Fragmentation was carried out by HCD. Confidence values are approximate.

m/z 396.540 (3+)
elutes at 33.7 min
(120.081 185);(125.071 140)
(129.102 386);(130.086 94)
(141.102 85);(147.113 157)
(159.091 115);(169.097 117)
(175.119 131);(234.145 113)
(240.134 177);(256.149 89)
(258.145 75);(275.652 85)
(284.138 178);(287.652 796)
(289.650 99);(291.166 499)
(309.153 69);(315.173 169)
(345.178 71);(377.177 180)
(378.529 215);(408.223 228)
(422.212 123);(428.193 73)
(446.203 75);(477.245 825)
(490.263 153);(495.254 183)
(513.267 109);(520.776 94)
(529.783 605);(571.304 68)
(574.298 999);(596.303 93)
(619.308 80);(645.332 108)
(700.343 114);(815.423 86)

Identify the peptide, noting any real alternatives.
EKPASTPWGSK - 0.99

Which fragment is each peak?
147.113 y1
234.145 y2
291.166 y3
477.245 y4
574.298 y5
287.652 y5^2+
529.783 y10^2+
258.145 b2
513.267 b5
129.102 y1-H2O
130.086 y1-NH3
520.776 y10-H2O^2+
240.134 b2-H2O
169.097 b3-H2O^2+
408.223 b4-H2O
495.254 b5-H2O
596.303 b6-H2O
284.138 int PW
428.193 int PWGS
159.091 immonium W

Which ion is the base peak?
Peak at m/z 574.298, assigned y5: the last 5 residues (PWGSK), charge 1+.

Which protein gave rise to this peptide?
Actin-related protein 2/3 complex subunit 1A (ARPC1A, Q92747), residues 178 to 188.

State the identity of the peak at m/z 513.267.
Ion b5 is the peak at m/z 513.267: the first 5 residues (EKPAS), charge 1+.